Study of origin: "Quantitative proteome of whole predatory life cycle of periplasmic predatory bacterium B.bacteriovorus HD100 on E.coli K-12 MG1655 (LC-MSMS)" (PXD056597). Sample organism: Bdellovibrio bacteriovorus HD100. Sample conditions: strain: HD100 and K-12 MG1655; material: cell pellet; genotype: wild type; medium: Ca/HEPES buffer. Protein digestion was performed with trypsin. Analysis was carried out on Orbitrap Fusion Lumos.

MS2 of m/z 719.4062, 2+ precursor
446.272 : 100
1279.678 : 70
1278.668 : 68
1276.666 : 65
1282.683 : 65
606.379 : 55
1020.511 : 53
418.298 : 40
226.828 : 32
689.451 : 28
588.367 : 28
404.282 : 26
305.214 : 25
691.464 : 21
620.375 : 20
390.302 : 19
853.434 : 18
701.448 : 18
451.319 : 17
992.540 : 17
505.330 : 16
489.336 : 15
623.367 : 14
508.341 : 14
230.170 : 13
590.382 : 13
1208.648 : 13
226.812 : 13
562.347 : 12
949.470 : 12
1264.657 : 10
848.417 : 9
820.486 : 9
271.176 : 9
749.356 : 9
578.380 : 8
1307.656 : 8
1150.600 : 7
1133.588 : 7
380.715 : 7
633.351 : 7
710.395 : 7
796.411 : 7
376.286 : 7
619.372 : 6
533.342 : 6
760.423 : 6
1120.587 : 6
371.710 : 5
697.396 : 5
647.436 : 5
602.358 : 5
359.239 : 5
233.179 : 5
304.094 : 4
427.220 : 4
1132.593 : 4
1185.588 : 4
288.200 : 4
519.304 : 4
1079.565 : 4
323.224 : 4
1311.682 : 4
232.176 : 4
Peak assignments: 288.200: y2+ +LR; 359.239: y3+ +A; 446.272: y4+ +S; 749.356: y7+ +MGD; 848.417: y8+ +V; 949.470: y9+ +T; 1020.511: y10+ +A; 418.298: b1+ +(tmtpro)-I; 489.336: b2+ +A; 590.382: b3+ +T; 689.451: b4+ +V; 820.486: b5+ +M; 992.540: b7+ +GD; 1079.565: b8+ +S; 1150.600: b9+ +A; 271.176: y2-NH3+; 1132.593: b9-H2O+; 390.302: a1+; 710.395: p-H2O++; 304.094: int(MGD); 305.214: intact tag
Ranked matches:
- (tmtpro)-IATVMGDSALR [secure]
Molecular formula: C55[13C]7H109N15[15N]2O19S; Calculated mass: 1436.7982 Da; Explained intensity: 35%; Observed mass: 1436.798 Da; Residues the ladder does not order: G6-D7, L10-R11